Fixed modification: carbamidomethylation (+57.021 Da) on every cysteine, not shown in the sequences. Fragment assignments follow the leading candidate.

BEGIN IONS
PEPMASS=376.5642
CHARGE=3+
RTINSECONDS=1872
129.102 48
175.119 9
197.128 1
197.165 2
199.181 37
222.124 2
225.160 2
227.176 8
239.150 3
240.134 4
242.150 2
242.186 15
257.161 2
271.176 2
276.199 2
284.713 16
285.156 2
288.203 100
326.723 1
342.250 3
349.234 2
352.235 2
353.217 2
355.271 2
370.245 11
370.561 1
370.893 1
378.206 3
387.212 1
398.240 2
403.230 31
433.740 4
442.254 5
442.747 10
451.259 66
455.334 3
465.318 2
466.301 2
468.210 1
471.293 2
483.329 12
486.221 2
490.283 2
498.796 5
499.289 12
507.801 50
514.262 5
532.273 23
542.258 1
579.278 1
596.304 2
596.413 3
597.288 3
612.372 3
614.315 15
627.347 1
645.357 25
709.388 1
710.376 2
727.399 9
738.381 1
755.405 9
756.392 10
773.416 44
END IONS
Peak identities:
  175.119 y1 +R
  288.203 y2 +I
  403.230 y3 +D
  532.273 y4 +E
  645.357 y5 +L
  773.416 y6 +Q
  387.212 y6++
  451.259 y7++ +K
  507.801 y8++ +L
  227.176 b2 +LL
  355.271 b3 +K
  483.329 b4 +Q
  596.413 b5 +L
  271.176 y2-NH3
  514.262 y4-H2O
  627.347 y5-H2O
  755.405 y6-H2O
  756.392 y6-NH3
  378.206 y6-H2O++
  442.254 y7-H2O++
  442.747 y7-NH3++
  498.796 y8-H2O++
  499.289 y8-NH3++
  465.318 b4-H2O
  466.301 b4-NH3
  199.181 a2
  455.334 a4
  370.561 precursor-H2O+++
  370.893 precursor-NH3+++
  242.150 int(QL)
  242.186 int(LK)
  257.161 int(KQ)
  370.245 int(LKQ)
  486.221 int(QLED)
Top hit: LLKQLEDIR
P(correct): 99%
Mods: none | Molecular formula: C50H90N14O15 | Theoretical neutral mass: 1126.6710 Da

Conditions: Sample details: run type: standard. The spectra were recorded with HCD fragmentation. Origin: chemical peptide synthesis.